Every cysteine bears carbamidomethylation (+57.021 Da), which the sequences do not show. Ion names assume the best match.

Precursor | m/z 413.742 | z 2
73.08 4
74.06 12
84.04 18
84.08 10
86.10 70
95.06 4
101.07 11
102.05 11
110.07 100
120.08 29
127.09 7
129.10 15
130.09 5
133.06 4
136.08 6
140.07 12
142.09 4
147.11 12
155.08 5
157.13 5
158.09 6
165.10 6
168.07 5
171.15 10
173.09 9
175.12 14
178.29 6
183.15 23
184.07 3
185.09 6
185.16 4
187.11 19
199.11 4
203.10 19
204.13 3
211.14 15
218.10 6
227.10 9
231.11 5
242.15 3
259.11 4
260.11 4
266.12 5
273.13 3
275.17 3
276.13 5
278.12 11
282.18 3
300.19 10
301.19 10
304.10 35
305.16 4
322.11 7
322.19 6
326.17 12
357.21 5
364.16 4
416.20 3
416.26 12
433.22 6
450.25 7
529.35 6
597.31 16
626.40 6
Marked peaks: 175.12 = y1 | 416.26 = y4 | 529.35 = y5 | 626.40 = y6 | 158.09 = y1-NH3 | 173.09 = a2 | 84.04 = immonium E-H2O | 86.10 = immonium L/I | 102.05 = immonium E
Proposed sequence: AEPLALGR
How sure: 75%
Measured neutral mass: 825.469 Da

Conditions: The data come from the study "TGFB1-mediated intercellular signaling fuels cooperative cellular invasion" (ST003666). Derived from Homo sapiens. Sample conditions: material: conditioned medium; strain: follower subpopulation. Enzyme: trypsin. Note that the data were acquired on Thermo Orbitrap Fusion Lumos Tribrid with HCD fragmentation.